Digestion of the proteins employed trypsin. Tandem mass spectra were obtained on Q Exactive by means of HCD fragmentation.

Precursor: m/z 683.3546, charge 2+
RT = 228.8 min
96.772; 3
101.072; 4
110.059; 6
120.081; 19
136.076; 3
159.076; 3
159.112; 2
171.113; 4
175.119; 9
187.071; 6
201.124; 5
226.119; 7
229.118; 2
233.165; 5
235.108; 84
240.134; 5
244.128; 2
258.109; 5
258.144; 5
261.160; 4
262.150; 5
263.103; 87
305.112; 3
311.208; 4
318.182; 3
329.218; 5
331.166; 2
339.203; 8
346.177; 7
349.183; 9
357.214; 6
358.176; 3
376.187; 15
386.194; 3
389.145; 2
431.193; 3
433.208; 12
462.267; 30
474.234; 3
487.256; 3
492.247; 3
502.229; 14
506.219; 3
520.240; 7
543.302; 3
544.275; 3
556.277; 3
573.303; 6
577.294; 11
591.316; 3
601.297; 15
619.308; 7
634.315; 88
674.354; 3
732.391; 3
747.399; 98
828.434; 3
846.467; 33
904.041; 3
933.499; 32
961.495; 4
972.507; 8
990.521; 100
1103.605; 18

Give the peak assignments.
120.081 imm. F
171.113 int. LG
175.119 y1
201.124 int. LS
226.119 int. GSV-H2O
229.118 int. DL
233.165 int. FL-CO
235.108 a2
240.134 int. LGS-H2O
244.128 int. GSV
258.144 int. LGS
261.160 int. FL
262.150 y2
263.103 b2
318.182 int. FLG
349.183 y3
357.214 int. LGSV
358.176 b3-H2O
376.187 b3
433.208 b4
462.267 y4
487.256 y10-NH3^2
492.247 a5
502.229 b5-H2O
520.240 b5
543.302 y11-H2O^2
577.294 y5
591.316 a6
601.297 b6-H2O
619.308 b6
634.315 y6
674.354 p-H2O^2
732.391 b7
747.399 y7
846.467 y8
933.499 y9
972.507 y10-H2O
990.521 y10
1103.605 y11

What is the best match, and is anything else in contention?
DFLGSVIGDLSSR [0.99]

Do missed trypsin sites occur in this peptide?
The peptide contains none.

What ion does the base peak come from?
The ion y10 gives the peak at m/z 990.521; it corresponds to the last 10 residues (GSVIGDLSSR), charge 1+.

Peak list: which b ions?
b2, b3, b4, b5, b6 and b7.